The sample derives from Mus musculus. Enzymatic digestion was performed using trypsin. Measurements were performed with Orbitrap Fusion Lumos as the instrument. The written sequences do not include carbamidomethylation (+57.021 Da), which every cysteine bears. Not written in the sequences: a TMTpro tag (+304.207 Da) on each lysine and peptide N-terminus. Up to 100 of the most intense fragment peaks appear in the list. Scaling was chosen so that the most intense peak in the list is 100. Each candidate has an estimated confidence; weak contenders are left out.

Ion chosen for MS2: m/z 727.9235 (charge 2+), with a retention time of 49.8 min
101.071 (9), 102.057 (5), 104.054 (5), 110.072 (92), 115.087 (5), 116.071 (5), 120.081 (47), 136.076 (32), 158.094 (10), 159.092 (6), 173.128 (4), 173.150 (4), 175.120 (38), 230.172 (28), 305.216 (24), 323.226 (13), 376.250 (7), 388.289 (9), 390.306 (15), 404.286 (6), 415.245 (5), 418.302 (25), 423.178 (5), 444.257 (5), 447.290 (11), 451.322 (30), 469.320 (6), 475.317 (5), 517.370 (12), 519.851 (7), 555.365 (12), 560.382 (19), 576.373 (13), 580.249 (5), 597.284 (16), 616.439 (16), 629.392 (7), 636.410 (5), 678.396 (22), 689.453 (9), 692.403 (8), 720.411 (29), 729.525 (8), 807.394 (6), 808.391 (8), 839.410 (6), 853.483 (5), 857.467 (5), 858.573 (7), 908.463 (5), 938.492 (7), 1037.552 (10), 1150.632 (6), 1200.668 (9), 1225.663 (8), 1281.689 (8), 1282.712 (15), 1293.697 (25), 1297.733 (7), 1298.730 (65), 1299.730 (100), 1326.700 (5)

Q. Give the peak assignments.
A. y1 175.120; y4 597.284; y6 839.410; y8 1037.552; b1 418.302; b2 517.370; b3 616.439; b4 729.525; b5 858.573; y1-NH3 158.094; a1 390.306; E immonium 102.057; Y immonium 136.076; whole tag 305.216

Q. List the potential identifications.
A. LVVLECYVR 99%

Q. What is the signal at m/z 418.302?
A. The signal at m/z 418.302 is annotated b1: the first residue (L), charge 1+.